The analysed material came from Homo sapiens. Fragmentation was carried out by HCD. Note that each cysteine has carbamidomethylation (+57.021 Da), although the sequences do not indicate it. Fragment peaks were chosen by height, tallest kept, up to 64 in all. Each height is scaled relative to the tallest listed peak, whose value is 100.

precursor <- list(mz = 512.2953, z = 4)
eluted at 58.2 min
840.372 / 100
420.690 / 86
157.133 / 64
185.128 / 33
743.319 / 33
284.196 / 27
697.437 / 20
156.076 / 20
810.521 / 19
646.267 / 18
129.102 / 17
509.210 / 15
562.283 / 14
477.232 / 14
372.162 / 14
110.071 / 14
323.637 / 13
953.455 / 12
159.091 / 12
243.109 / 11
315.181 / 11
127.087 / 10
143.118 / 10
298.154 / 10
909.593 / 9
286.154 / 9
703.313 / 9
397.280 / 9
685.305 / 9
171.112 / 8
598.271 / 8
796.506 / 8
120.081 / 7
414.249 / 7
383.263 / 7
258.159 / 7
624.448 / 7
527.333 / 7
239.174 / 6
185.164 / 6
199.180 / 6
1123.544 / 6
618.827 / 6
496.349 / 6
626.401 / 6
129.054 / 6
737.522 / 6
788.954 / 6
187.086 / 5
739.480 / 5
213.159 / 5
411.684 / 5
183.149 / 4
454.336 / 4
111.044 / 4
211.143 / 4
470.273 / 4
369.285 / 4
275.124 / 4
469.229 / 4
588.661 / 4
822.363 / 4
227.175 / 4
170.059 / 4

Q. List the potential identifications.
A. ALVWKVLLGILPPHHESH (prob. 0.99)

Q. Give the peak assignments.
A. 110.071 (immonium H); 143.118 (internal-LG-CO); 156.076 (y1); 157.133 (a2); 159.091 (immonium W); 171.112 (internal-LG); 183.149 (internal-LP-CO); 185.128 (b2); 185.164 (internal-LV-CO); 199.180 (internal-LL-CO); 211.143 (internal-LP); 213.159 (internal-LV); 227.175 (internal-LL); 243.109 (y2); 258.159 (internal-VW-CO); 275.124 (internal-HH); 284.196 (b3); 286.154 (internal-VW); 315.181 (internal-WK); 323.637 (y5(2+)); 372.162 (y6(2+)); 383.263 (internal-VLLG); 397.280 (internal-LLGI); 411.684 (y7-H2O(2+)); 414.249 (internal-VWK); 420.690 (y7(2+)); 454.336 (internal-KVLL); 469.229 (internal-PPHH); 470.273 (b4); 477.232 (y8(2+)); 509.210 (y4); 527.333 (internal-LVWK); 562.283 (y10(2+)); 598.271 (internal-PPHHE); 618.827 (y11(2+)); 646.267 (y5); 685.305 (internal-PPHHES); 697.437 (b6); 743.319 (y6); 788.954 (y14(2+)); 810.521 (b7); 822.363 (y7-H2O); 840.372 (y7); 953.455 (y8)